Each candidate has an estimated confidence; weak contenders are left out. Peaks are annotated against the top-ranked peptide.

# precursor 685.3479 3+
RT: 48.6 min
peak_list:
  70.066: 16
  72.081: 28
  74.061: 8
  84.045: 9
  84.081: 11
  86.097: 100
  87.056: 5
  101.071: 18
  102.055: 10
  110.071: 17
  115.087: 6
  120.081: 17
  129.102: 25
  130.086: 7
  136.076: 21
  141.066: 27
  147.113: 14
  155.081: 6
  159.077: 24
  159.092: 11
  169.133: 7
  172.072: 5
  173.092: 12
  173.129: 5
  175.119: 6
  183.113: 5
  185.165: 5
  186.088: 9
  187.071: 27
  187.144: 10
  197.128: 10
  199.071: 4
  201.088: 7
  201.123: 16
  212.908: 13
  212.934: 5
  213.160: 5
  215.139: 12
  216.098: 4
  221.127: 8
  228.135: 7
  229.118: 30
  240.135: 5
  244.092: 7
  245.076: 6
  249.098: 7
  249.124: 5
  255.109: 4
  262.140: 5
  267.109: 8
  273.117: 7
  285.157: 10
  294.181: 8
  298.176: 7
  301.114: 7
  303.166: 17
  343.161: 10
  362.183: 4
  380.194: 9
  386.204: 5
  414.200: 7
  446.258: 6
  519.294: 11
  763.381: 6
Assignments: 86.097 Imm-L/I | 187.071 b2 | 129.102 y1-H2O | 159.077 a2 | 101.071 Imm-Q | 120.081 Imm-F | 70.066 Imm-P | 147.113 y1 | 519.294 y4 | 84.081 Imm-K-NH3 | 102.055 Imm-E | 84.045 Imm-E-H2O | 74.061 y1++ | 294.181 y2 | 130.086 y1-NH3 | 244.092 b3 | 273.117 int. GNT | 763.381 y6 | 87.056 Imm-N | 386.204 int. GNTL | 216.098 a3 | 255.109 int. GNT-H2O
Peptide candidates:
1) ADGNTLTFTLEKPM(+15.99)PQFK - 90%
Modified residues: oxidation on M14; Chemical formula: C92H144N22O29S; Mass error: +1.4 ppm; Matched intensity: 46%; Bond coverage: 6 of 17; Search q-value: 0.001; Observed mass: 2053.022 Da; Residues the ladder does not order: A1-D2, N4-K12, P13-M14, P15-Q16

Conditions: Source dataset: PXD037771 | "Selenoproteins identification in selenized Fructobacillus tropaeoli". The specimen is from Fructobacillus tropaeoli. Experimental condition: strain: CRL 2034; material: cell-free extract; medium: MRSf; time: 24 h growth; extract: size-exclusion chromatography selenium peak fraction, trypsin digest. The digesting enzyme was trypsin. The mass spectrometer used was Q Exactive HF, with HCD as the fragmentation method.